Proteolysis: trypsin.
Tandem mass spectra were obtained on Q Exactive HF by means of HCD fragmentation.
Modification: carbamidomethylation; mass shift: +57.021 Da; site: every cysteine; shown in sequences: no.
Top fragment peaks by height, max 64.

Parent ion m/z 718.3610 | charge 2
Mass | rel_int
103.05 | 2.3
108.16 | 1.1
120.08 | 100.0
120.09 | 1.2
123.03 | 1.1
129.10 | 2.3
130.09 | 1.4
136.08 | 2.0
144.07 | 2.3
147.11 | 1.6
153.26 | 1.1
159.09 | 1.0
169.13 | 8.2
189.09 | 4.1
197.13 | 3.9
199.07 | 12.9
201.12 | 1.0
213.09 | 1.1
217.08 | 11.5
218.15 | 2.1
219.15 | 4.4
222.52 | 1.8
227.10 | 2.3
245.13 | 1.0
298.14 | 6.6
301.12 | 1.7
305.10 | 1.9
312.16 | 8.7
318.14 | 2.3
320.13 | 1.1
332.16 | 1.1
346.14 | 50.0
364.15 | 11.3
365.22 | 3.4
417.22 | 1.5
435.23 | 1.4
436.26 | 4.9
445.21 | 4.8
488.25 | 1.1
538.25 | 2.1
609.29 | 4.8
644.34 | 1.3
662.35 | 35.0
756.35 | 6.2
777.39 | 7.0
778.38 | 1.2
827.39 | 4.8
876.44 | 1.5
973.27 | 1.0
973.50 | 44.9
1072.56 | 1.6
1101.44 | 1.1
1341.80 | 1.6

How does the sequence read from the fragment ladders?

Precursor: m/z 718.3610; charge: 2+; neutral mass: 1434.707 Da.

Series: y; read from: C-terminus; start: water plus a proton (19.018):
y1 147.11: +128.09 = K
y2 218.15: +71.04 = A
y3 365.22: +147.07 = F
y4 436.26: +71.04 = A
y6 662.35: +226.09 = maybe E + P; order not shown
y7 777.39: +115.04 = D
y8 876.44: +99.05 = V
y9 973.50: +97.06 = P
y10 1072.56: +99.06 = V
Last y ion to whole peptide (MH+): 363.15 = an unresolved gap

b ions in order from the N-terminus, measured from a proton (1.007):
b2 217.08: +216.07 = maybe D + T, or E + S; order not shown
b3 364.15: +147.07 = F

Reading, N- to C-terminus: [216.07]FVPVD[226.09]AFAK (unresolved stretches are given as masses).

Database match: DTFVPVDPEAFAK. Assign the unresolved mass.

- DT: calculated 216.075, observed 216.07
- PE: calculated 226.095, observed 226.09
Peptide mass: 1434.703 Da (calculated).

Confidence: 99%
Annotated peaks: {"y1": 147.11, "y2": 218.15, "y3": 365.22, "y4": 436.26, "y6": 662.35, "y7": 777.39, "y8": 876.44, "y9": 973.50, "y10": 1072.56, "b2": 217.08, "b3": 364.15, "y1-H2O": 129.10, "y1-NH3": 130.09, "y2-NH3": 201.12, "y6-H2O": 644.34, "b2-H2O": 199.07, "b3-H2O": 346.14, "b4-H2O": 445.21, "b7-H2O": 756.35, "a2": 189.09, "internal VP-CO": 169.13, "internal VP": 197.13, "internal DP": 213.09, "internal PE": 227.10, "internal PEA": 298.14, "internal PVD": 312.16, "internal PVDPE": 538.25, "internal PVDPEA": 609.29, "immonium F": 120.08}